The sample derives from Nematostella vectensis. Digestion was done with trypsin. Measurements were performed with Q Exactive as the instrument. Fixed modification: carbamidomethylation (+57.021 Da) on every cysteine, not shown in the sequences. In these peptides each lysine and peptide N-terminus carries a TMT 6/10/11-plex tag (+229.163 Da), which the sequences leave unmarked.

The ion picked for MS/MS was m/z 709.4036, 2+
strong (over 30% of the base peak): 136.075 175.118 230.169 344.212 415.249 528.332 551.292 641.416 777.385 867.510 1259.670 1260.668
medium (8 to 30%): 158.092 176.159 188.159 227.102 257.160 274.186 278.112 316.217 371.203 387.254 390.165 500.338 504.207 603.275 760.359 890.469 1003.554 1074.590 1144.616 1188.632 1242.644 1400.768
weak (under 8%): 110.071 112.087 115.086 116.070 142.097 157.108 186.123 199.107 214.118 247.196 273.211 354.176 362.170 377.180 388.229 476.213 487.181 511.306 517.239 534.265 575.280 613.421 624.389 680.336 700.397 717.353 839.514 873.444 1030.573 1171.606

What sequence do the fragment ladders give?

For precursor m/z 709.4036 and charge 2+: neutral mass 1416.793 Da.

y fragments, read from the C-terminus, starting with one water and one proton (19.018):
y1 175.118: +156.100 = R
y2 274.186: +99.068 = V
y3 388.229: +114.043 = N
y4 551.292: +163.063 = Y
y5 680.336: +129.044 = E
y6 777.385: +97.049 = P
y7 890.469: +113.084 = L/I
y8 1003.554: +113.085 = L/I
y9 1074.590: +71.036 = A
Spacing between the final y ion and MH+: 343.21 = N with the terminal +229.16

b ladder from the N-terminus, baseline proton = 1.007:
b1 344.212: +343.205 = N with the terminal +229.16
b2 415.249: +71.037 = A
b3 528.332: +113.083 = L/I
b4 641.416: +113.084 = L/I
b6 867.510: +226.094 = perhaps E + P (order unknown)
b7 1030.573: +163.063 = Y
b8 1144.616: +114.043 = N
The last b ion falls 255.17 short of MH+ minus water, which corresponds to perhaps R + V (order unknown)

Matched to NALLPEYNVR, 1416.793 Da calc. These steps cannot tell L from I.

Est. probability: 99%
Peak assignments: [(112.087, "R-NH3 immonium"), (136.075, "Y immonium"), (157.108, "y1-H2O"), (158.092, "y1-NH3"), (175.118, "y1"), (186.123, "NV-CO internal"), (199.107, "PE-CO internal"), (214.118, "NV internal"), (227.102, "PE internal"), (230.169, "tag ion"), (257.160, "y2-NH3"), (274.186, "y2"), (278.112, "YN internal"), (316.217, "a1"), (344.212, "b1"), (371.203, "y3-NH3"), (377.180, "YNV internal"), (387.254, "a2"), (388.229, "y3"), (390.165, "PEY internal"), (415.249, "b2"), (500.338, "a3"), (504.207, "PEYN internal"), (511.306, "b3-NH3"), (528.332, "b3"), (534.265, "y4-NH3"), (551.292, "y4"), (603.275, "PEYNV internal"), (613.421, "a4"), (624.389, "b4-NH3"), (641.416, "b4"), (680.336, "y5"), (700.397, "precursor-H2O 2+"), (760.359, "y6-NH3"), (777.385, "y6"), (839.514, "a6"), (867.510, "b6"), (873.444, "y7-NH3"), (890.469, "y7"), (1003.554, "y8"), (1030.573, "b7"), (1074.590, "y9"), (1144.616, "b8")]